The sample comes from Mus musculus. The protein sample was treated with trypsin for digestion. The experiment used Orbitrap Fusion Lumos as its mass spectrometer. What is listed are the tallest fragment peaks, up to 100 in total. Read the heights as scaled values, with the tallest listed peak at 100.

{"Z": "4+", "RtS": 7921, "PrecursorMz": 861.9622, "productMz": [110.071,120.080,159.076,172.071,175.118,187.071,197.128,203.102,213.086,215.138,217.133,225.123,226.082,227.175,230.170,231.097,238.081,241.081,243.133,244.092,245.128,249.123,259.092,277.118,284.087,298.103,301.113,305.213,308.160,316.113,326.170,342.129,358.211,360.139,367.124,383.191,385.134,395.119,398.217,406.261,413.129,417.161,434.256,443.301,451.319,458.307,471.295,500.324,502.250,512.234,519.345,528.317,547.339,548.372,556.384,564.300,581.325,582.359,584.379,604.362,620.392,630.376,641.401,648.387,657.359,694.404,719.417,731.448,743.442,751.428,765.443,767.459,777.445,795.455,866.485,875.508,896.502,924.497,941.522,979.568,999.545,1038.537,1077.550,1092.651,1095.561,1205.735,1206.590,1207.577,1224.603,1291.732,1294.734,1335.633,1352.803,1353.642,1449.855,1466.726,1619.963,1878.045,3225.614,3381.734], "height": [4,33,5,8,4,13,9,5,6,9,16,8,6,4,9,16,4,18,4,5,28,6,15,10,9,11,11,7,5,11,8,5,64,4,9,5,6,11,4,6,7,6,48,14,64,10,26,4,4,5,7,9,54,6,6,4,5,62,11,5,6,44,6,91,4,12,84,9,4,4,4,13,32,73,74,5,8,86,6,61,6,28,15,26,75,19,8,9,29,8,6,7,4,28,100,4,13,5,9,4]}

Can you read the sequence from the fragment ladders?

The precursor's neutral mass is 3443.820 Da, given m/z 861.9622 and charge 4+.

Starting from water plus a proton (19.018), the y series reads from the C-terminus:
y1 451.319: +432.301 = K(+304.21)
y2 582.359: +131.040 = M
y3 719.417: +137.058 = H
y4 866.485: +147.068 = F
y5 979.568: +113.083 = L/I
y6 1092.651: +113.083 = L/I
y7 1205.735: +113.084 = L/I
y8 1352.803: +147.068 = F
y9 1449.855: +97.052 = P
y11 1619.963: +170.108 = possibly A + V, or G + L/I
y13 1878.045: +258.082 = a gap consistent with E + E
Between the last y ion and the whole peptide (MH+): 1566.78 = residues left unassigned

The b series goes from the N-terminus, and its starting value is a proton (1.007):
b1 434.256: +433.249 = E with the terminal +304.21
b2 547.339: +113.083 = L/I
b3 648.387: +101.048 = T
b4 795.455: +147.068 = F
b5 924.497: +129.042 = E
b6 1038.537: +114.040 = N
b7 1095.561: +57.024 = G
b8 1224.603: +129.042 = E
b9 1353.642: +129.039 = E
b10 1466.726: +113.084 = L/I

Between the cleavages of b 1466.726 and y 1878.045, by the precursor mass: 101.06 = T

That gives [+304.2071]-ELTFENGEELT[258.082 Da][170.108 Da]PFLLLFHMK[+304.2071]; these steps do not settle the rest. L stands for leucine or isoleucine, which have the same mass.

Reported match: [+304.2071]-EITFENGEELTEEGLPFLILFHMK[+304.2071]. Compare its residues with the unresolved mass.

258.082: EE, 258.085 by calculation
170.108: GL, 170.106 by calculation
The peptide's calculated mass is 3443.818 Da.

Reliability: very strong, 99%
Ions assigned:
ion	m/z
imm. H	110.071
imm. F	120.080
internal-GE-CO	159.076
internal-NG	172.071
internal-GE	187.071
internal-IT-H2O	197.128
internal-TE-CO	203.102
internal-TE-H2O	213.086
internal-IT	215.138
internal-PF-CO	217.133
internal-EL-H2O	225.123
internal-EN-H2O	226.082
internal-LI	227.175
internal-TE	231.097
internal-EE-H2O	241.081
internal-EL	243.133
internal-EN	244.092
internal-PF	245.128
internal-TF	249.123
internal-EE	259.092
internal-FE	277.118
internal-GEE-H2O	298.103
internal-ENG	301.113
cleaved tag	305.213
internal-GEE	316.113
internal-TEE-H2O	342.129
internal-LPF	358.211
internal-TEE	360.139
internal-LFH	398.217
a1+	406.261
internal-TEEG	417.161
b1+	434.256
y1+	451.319
internal-LPFL	471.295
a2+	519.345
b2+	547.339
y2+	582.359
internal-PFLIL	584.379
a3+	620.392
b3-H2O+	630.376
b3+	648.387
y3+	719.417
internal-PFLILF	731.448
a4+	767.459
b4-H2O+	777.445
b4+	795.455
y4+	866.485
a5+	896.502
b5+	924.497
y5+	979.568
b6+	1038.537
b7-H2O+	1077.550
y6+	1092.651
b7+	1095.561
y7+	1205.735
b8-H2O+	1206.590
b8-NH3+	1207.577
b8+	1224.603
b9-H2O+	1335.633
y8+	1352.803
b9+	1353.642
y9+	1449.855
b10+	1466.726
y11+	1619.963
y13+	1878.045